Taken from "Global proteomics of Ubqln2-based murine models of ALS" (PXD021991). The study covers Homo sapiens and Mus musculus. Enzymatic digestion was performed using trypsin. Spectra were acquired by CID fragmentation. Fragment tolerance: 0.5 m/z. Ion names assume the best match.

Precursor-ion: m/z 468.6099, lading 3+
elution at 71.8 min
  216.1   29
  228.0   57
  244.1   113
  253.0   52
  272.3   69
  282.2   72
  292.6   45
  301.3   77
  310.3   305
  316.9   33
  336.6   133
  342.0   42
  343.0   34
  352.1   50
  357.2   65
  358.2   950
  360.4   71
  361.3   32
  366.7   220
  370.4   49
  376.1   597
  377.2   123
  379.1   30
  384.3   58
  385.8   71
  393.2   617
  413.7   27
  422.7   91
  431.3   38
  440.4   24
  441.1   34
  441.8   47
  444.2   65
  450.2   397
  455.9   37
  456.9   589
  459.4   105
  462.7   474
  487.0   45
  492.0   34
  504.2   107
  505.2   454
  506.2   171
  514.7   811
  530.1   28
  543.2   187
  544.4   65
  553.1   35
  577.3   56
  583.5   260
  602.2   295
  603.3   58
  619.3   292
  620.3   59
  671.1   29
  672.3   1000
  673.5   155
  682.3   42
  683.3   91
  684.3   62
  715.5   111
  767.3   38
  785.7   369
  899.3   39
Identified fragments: 376.1 [y_1]; 505.2 [y_2]; 619.3 [y_3]; 310.3 [y_3^2+]; 366.7 [y_4^2+]; 431.3 [y_5^2+]; 444.2 [b_2]; 543.2 [b_3]; 672.3 [b_4]; 336.6 [b_4^2+]; 393.2 [b_5^2+]; 450.2 [b_6^2+]; 514.7 [b_7^2+]; 358.2 [y_1-H2O]; 602.2 [y_3-NH3]; 422.7 [y_5-NH3^2+ or y_5-H2O^2+]; 462.7 [prec-H2O^3+]; 377.2 [y_1 isotope]; 506.2 [y_2 isotope]; 544.4 [b_3 isotope]; 603.3 [y_3-NH3 isotope]; 620.3 [y_3 isotope]
Leading candidate: [TMT6plex]-DVVEINEK[TMT6plex] (99%)
Chemical formula: C56[13C]8H108N12[15N]2O20
Theoretical neutral mass: 1402.8073 Da
Intensity explained: 68%
Bond coverage: 6 of 7
Stretches of unproven order: D1-V2